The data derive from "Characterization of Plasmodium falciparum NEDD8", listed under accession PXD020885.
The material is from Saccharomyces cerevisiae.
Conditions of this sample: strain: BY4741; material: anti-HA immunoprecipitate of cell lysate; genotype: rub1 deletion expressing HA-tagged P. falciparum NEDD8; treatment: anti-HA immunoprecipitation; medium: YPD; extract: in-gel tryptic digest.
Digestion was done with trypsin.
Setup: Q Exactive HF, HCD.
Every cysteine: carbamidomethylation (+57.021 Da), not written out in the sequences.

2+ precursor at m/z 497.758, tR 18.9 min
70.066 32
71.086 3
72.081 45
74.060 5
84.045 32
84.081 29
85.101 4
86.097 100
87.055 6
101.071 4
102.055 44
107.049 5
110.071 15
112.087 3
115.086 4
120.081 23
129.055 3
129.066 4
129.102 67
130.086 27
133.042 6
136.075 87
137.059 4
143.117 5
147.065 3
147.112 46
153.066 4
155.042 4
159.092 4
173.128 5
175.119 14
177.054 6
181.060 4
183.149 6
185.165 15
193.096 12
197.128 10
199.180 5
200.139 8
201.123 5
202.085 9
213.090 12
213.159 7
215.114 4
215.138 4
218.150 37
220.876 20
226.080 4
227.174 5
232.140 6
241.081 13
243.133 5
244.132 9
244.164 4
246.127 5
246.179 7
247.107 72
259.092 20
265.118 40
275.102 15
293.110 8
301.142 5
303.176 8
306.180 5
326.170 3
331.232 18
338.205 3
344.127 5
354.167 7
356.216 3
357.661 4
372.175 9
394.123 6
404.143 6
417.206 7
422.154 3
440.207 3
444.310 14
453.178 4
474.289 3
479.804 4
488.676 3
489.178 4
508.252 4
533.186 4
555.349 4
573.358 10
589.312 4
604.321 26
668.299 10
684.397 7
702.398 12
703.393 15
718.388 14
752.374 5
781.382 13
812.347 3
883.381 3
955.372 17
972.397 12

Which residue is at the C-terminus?
K = lysine.

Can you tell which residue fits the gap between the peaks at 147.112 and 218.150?
The step is 71.038; alanine (A) has residue mass 71.037 and matches it.

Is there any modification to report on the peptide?
The answer is no.

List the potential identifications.
1. EYEEILAK (99%)

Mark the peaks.
84.045 E-H2O immonium, 84.081 K-NH3 immonium, 86.097 L/I immonium, 102.055 a1, 129.102 y1-H2O, 130.086 y1-NH3, 136.075 Y immonium, 147.112 y1, 200.139 y2-H2O, 201.123 y2-NH3, 218.150 y2, 265.118 a2, 275.102 b2-H2O, 293.110 b2, 331.232 y3, 338.205 int EIL-H2O, 354.167 int EEI-H2O, 356.216 int EIL, 372.175 int EEI, 404.143 b3-H2O, 422.154 b3, 444.310 y4, 533.186 b4-H2O, 555.349 y5-H2O, 573.358 y5, 684.397 y6-H2O, 702.398 y6

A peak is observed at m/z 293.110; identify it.
It is b2 at m/z 293.110: the first 2 residues (EY), charge 1+.

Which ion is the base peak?
The ion L/I immonium gives the peak at m/z 86.097; it corresponds to the immonium ion of leucine or isoleucine.

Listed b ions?
b2 and b3.